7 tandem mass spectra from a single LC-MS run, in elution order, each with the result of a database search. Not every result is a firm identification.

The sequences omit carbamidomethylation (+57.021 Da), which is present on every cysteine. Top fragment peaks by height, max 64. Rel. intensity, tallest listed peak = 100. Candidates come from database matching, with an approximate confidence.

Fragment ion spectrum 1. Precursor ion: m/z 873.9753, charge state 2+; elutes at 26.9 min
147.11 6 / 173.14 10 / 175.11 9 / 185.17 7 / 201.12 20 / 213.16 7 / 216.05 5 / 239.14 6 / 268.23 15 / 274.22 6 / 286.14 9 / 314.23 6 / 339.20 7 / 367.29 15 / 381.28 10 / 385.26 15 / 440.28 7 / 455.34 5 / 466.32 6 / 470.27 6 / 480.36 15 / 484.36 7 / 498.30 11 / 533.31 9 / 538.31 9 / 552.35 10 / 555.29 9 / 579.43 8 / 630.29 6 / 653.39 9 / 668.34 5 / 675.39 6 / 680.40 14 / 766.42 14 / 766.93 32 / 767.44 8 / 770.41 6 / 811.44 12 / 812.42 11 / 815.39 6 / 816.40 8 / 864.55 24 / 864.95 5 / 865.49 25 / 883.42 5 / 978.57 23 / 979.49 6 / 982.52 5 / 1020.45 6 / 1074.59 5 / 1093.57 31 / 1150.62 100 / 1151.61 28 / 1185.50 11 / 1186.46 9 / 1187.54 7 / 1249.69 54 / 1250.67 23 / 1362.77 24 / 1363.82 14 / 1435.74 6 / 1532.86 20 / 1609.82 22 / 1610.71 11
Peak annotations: 175.11 -> y1 +R | 274.22 -> y2 +V | 538.31 -> y4 +TY | 767.44 -> y7 +ASA | 864.55 -> y8 +P | 978.57 -> y9 +N | 1093.57 -> y10 +D | 1150.62 -> y11 +G | 1249.69 -> y12 +V | 1362.77 -> y13 +L | 185.17 -> b2 +LA | 286.14 -> b3 +T | 385.26 -> b4 +V | 498.30 -> b5 +L | 883.42 -> b9 | 268.23 -> b3-H2O | 367.29 -> b4-H2O | 480.36 -> b5-H2O | 579.43 -> b6-H2O | 470.27 -> a5 | 864.95 -> precursor-H2O++ | 979.49 -> y9 iso1 | 1151.61 -> y11 iso1 | 1250.67 -> y12 iso1 | 1363.82 -> y13 iso1
Top candidate: LATVLVGDNPASATYVR, 0.99
Chemical formula: C77H127N21O25
Precursor mass error: +2.8 ppm
Intensity explained: 55%
Termini: one end was not made by the enzyme

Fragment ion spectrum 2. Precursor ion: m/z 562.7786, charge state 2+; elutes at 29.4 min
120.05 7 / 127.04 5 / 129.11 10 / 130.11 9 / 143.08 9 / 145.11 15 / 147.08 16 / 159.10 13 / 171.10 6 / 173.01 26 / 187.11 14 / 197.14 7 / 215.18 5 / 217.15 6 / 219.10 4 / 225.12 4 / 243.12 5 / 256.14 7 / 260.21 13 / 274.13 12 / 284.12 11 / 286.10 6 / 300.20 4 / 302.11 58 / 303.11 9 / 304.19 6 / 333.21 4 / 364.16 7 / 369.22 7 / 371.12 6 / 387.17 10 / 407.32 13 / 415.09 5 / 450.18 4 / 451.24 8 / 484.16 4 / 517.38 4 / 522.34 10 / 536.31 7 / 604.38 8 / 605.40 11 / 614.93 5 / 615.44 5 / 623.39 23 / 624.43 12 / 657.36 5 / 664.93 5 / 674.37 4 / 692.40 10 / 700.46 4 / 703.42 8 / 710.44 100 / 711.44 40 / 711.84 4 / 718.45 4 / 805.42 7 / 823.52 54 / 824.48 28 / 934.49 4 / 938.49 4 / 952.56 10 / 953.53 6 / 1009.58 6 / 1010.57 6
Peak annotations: 147.08 -> y1 +K | 260.21 -> y2 +L | 407.32 -> y3 +F | 522.34 -> y4 +D | 623.39 -> y5 +T | 710.44 -> y6 +S | 823.52 -> y7 +L | 952.56 -> y8 +E | 1009.58 -> y9 +G | 173.01 -> b2 +N(deam)G | 302.11 -> b3 +E | 415.09 -> b4 +L | 718.45 -> b7 +STD | 129.11 -> y1-H2O | 243.12 -> y2-NH3 | 605.40 -> y5-H2O | 692.40 -> y6-H2O | 805.42 -> y7-H2O | 934.49 -> y8-H2O | 284.12 -> b3-H2O | 484.16 -> b5-H2O | 700.46 -> b7-H2O | 145.11 -> a2 | 274.13 -> a3 | 387.17 -> a4 | 120.05 -> imm(F) | 624.43 -> y5 iso1 | 711.44 -> y6 iso1 | 824.48 -> y7 iso1 | 953.53 -> y8 iso1
Top candidate: N(deam)GELSTDFLK, 0.98
Chemical formula: C49H77N11O19
Precursor mass error: +2.6 ppm
Intensity explained: 72%

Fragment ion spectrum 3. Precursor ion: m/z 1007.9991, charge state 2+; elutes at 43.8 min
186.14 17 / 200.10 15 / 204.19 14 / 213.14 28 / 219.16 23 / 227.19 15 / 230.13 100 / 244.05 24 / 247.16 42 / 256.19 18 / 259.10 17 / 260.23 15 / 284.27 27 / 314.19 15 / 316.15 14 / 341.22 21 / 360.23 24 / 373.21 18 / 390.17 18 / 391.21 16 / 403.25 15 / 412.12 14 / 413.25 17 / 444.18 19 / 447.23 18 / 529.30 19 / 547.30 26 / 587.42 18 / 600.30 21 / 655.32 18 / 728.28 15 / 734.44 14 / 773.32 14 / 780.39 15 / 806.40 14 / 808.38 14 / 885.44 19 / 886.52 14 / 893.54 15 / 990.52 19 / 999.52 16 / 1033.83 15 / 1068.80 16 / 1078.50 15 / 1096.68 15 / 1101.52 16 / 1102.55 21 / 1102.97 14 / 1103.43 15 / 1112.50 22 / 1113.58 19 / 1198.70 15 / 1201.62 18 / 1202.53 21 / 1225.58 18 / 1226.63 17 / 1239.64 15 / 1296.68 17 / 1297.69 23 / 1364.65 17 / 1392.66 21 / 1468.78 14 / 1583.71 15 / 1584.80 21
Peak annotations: 885.44 -> y7 | 1112.50 -> y9 +NL | 1225.58 -> y10 +L | 1296.68 -> y11 +A | 1468.78 -> y13 +GD | 1583.71 -> y14 +D | 247.16 -> b2 +VF | 360.23 -> b3 +L | 373.21 -> y3-H2O | 230.13 -> b2-NH3 | 413.25 -> b4-H2O | 219.16 -> a2 | 403.25 -> a4 | 1113.58 -> y9 iso1
Top candidate: VFLADGDALNLDSEYMIK with an M+1 precursor, 0.99
Chemical formula: C90H140N20O30S
Intensity explained: 29%

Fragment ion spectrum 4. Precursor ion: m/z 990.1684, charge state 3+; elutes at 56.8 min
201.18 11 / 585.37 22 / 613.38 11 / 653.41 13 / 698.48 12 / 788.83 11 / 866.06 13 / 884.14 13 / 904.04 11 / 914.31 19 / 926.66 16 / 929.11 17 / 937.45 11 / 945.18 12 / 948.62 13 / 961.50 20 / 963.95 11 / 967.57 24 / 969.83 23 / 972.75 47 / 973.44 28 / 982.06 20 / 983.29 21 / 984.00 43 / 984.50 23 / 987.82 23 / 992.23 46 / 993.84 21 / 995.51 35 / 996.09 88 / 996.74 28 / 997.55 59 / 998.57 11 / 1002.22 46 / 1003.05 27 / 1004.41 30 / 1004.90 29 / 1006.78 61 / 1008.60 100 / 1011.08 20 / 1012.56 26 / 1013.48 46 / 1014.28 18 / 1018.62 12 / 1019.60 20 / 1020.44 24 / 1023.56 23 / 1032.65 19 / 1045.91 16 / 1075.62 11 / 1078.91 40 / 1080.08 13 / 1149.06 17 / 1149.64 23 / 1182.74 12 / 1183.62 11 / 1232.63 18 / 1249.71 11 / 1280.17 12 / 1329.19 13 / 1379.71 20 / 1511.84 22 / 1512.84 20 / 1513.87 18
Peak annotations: 585.37 -> y5 | 698.48 -> y6 +L | 948.62 -> y8 +HI | 1019.60 -> y9 +A | 1182.74 -> y10 +Y | 904.04 -> y16++ | 961.50 -> y17++ +D | 1075.62 -> y19++ +LD | 1149.06 -> y20++ +F | 1078.91 -> b20++ | 653.41 -> b13++ or b7-H2O | 984.00 -> precursor-H2O+++ | 1183.62 -> y10 iso1
Top candidate: SPQTGSIFLDDGSFAFDYAHILPLVEK with an M+1 precursor, 0.90
Chemical formula: C138H203N31O42
Intensity explained: 16%

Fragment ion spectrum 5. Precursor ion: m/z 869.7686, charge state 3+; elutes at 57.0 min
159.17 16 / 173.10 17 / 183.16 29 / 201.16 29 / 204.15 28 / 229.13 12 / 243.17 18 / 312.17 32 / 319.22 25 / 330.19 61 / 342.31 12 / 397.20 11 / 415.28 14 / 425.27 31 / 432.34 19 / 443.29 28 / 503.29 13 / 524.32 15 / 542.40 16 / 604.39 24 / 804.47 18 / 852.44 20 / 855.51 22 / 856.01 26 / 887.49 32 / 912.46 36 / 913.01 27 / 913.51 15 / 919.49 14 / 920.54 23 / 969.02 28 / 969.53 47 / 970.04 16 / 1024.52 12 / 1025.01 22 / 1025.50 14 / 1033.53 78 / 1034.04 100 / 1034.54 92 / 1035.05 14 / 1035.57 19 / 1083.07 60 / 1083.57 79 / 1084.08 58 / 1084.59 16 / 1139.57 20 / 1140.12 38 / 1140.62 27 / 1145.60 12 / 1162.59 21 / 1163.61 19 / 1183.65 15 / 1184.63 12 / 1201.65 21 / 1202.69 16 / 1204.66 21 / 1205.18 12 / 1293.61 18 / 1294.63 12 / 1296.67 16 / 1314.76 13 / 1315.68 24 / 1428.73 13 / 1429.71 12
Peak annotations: none
Top candidate: unidentified

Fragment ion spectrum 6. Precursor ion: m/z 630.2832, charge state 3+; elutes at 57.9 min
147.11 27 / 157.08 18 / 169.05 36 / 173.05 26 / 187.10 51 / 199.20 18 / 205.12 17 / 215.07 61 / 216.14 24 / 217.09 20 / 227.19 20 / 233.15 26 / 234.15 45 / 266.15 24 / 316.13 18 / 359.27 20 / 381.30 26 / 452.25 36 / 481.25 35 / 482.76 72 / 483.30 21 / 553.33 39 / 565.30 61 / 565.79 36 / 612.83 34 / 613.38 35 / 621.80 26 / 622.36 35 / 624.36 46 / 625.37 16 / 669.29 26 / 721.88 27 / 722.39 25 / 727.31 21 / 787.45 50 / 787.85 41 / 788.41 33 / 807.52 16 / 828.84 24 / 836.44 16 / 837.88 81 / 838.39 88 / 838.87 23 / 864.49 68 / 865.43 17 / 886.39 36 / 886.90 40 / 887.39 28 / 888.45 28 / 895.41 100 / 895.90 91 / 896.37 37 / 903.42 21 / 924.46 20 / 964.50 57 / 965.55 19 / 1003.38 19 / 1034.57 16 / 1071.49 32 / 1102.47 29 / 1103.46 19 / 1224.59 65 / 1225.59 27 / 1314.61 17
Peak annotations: 147.11 -> y1 +K | 234.15 -> y2 +S | 381.30 -> y3 +F | 452.25 -> y4 +A | 553.33 -> y5 +T | 624.36 -> y6 +A | 787.45 -> y7 +Y | 924.46 -> y8 +D(na) | 1071.49 -> y9 +F | 721.88 -> y12++ +EEL | 787.85 -> y13++ +M | 837.88 -> y14++ +T | 895.41 -> y15++ +D | 215.07 -> b2 +VD | 316.13 -> b3 +T | 483.30 -> b8++ | 1102.47 -> b9 +D(na) | 187.10 -> a2 | 828.84 -> b14++ or y14-H2O++ | 625.37 -> y6 iso1 | 1103.46 -> b9 iso1
Top candidate: VDTMEELFDYATAFSK with a sodium ion in place of a proton (+21.982 Da) (unlocalised), 0.90

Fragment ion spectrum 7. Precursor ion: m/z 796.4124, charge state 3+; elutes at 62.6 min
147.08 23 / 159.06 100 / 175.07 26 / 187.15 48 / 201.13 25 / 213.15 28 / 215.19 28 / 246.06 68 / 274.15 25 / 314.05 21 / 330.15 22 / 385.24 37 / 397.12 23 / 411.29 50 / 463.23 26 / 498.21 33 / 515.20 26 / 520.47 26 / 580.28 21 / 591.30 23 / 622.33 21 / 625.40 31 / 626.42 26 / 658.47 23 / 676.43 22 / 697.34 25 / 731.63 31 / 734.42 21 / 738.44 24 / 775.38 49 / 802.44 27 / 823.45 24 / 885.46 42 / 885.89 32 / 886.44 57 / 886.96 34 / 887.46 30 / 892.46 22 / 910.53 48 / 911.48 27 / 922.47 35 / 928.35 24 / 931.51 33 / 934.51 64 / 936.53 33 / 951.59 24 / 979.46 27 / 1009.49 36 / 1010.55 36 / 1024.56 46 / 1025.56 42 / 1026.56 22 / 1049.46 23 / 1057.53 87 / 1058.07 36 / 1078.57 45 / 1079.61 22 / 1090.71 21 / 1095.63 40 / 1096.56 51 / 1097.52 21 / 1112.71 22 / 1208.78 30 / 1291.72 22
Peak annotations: 147.08 -> y1 +K | 591.30 -> y4 +WEE | 775.38 -> y6 +AL | 922.47 -> y7 +F | 1291.72 -> y11 | 886.44 -> y15++ | 1078.57 -> y19++ | 1095.63 -> b10 | 1208.78 -> b11 +L | 697.34 -> b13++ +AN | 213.15 -> b2-H2O | 498.21 -> b5-H2O | 159.06 -> imm(W)
Top candidate: ETDGLVTLHELANAFALWEEK with an M+1 precursor, 0.85
Chemical formula: C108H164N26O35
Intensity explained: 24%

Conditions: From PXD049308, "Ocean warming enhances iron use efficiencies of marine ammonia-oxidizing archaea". Organism of origin: Nitrosopumilus maritimus SCM1. Experimental condition: strain: SCM1; material: whole cells; medium: trace metal clean medium with 1 mM ammonia. Digest: trypsin. MS instrument: Orbitrap Fusion. MS2 resolution: low (0.5 m/z tolerance).